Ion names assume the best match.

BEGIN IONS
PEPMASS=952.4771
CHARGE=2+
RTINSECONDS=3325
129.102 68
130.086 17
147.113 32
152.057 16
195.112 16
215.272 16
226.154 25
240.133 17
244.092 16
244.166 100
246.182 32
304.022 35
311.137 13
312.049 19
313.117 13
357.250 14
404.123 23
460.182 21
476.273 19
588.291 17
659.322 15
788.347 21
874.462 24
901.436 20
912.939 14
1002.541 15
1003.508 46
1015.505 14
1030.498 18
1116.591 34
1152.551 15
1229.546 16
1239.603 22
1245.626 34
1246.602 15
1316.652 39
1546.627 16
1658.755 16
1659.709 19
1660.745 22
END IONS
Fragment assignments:
mz,ion
147.113,y1
246.182,y2
476.273,y4
874.462,y8
1003.508,y9
1116.591,y10
1245.626,y11
1316.652,y12
588.291,b5
659.322,b6
788.347,b7
901.436,b8
1030.498,b9
1658.755,b15
129.102,y1-H2O
130.086,y1-NH3
240.133,b2-H2O
Putative IDs:
1. KEAQMAEIEAQQATEVK (99%)
PTMs: none; Chemical formula: C79H134N22O30S; Calculated monoisotopic mass: 1902.9357 Da; Precursor error: +2.1 ppm; Precursor neutral mass: 1902.940 Da; Residues whose order the peaks leave open: K1-M5, A10-A13, T14-E15

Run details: The sample originates from Helicobacter cinaedi CCUG 18818 = ATCC BAA-847. Proteins were subjected to digestion with trypsin. MS used: Q Exactive HF.